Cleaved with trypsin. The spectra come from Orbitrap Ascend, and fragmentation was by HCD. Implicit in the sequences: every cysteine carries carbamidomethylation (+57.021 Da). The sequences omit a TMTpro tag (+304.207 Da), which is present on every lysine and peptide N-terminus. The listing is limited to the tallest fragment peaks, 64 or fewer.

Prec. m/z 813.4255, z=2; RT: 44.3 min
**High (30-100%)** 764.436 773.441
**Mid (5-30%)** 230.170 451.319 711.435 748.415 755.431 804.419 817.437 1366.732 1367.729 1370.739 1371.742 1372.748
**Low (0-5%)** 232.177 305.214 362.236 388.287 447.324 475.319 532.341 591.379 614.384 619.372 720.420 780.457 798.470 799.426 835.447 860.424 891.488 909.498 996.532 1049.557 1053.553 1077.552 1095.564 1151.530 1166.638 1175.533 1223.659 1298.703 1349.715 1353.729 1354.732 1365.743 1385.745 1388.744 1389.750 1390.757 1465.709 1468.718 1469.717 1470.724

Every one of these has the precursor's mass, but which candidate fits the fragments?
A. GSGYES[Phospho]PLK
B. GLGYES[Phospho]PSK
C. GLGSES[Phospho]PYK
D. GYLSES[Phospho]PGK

Option: C; peptide: GLGSES[Phospho]PYK. Match counts for b and y ions: 3 for A, 6 for B, 10 for C and 3 for D.

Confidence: almost certain
Fragment ions:
m/z 305.214: whole tag
m/z 362.236: b1
m/z 447.324: a2
m/z 451.319: y1
m/z 475.319: b2
m/z 532.341: b3
m/z 591.379: a4
m/z 614.384: y2
m/z 619.372: b4
m/z 711.435: y3
m/z 720.420: a5
m/z 748.415: b5
m/z 764.436: parent-H3PO4++
m/z 780.457: y4-H3PO4
m/z 804.419: parent-H2O++
m/z 817.437: b6-H3PO4
m/z 860.424: y4-H2O
m/z 909.498: y5-H3PO4
m/z 996.532: y6-H3PO4
m/z 1053.553: y7-H3PO4
m/z 1077.552: b8-H3PO4
m/z 1151.530: y7
m/z 1166.638: y8-H3PO4
m/z 1175.533: b8